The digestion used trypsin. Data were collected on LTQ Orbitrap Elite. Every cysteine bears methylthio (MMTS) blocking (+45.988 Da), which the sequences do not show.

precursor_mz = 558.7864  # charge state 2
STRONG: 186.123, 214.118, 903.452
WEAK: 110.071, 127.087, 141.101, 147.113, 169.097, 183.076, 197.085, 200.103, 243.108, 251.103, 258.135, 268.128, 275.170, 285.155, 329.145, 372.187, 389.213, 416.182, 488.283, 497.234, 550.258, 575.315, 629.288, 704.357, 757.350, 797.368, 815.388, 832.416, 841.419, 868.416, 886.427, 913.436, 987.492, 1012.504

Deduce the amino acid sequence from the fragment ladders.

Precursor record: m/z 558.7864 | charge 2+ | neutral mass 1115.558 Da.

y series read C-terminus first; origin at water plus a proton (19.018):
y1 147.113: +128.095 = K
y2 275.170: +128.057 = Q
y3 389.213: +114.043 = N
y4 488.283: +99.070 = V
y5 575.315: +87.032 = S
y6 704.357: +129.042 = E
y7 832.416: +128.059 = Q
y8 903.452: +71.036 = A
MH+ minus the last y ion: 213.11 = maybe G + R, or N + V; order not shown

From a start of one proton (1.007), the b ions read from the N-terminal end:
b2 214.118: +213.111 = maybe G + R, or N + V; order not shown
b3 285.155: +71.037 = A
b 629.288: +344.133 = a gap, not read here

The steps fix {213.111}AQESVNQK, where a mass stands for residues that they leave open.

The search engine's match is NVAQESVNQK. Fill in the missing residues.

NV accounts for the 213.111 gap (calc. 213.111).
Calculated mass 1115.557 Da; observed 1115.558 Da.

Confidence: 99%
Ion assignments: y1 (147.11), a2 (186.12), internal-AQ (200.10), b2 (214.12), internal-NQ (243.11), b3-NH3 (268.13), y2 (275.17), b3 (285.16), internal-AQE (329.15), y3-NH3 (372.19), y3 (389.21), y4 (488.28), y5 (575.32), b6 (629.29), y6 (704.36), y7-NH3 (815.39), y7 (832.42), y8-NH3 (886.43), y8 (903.45)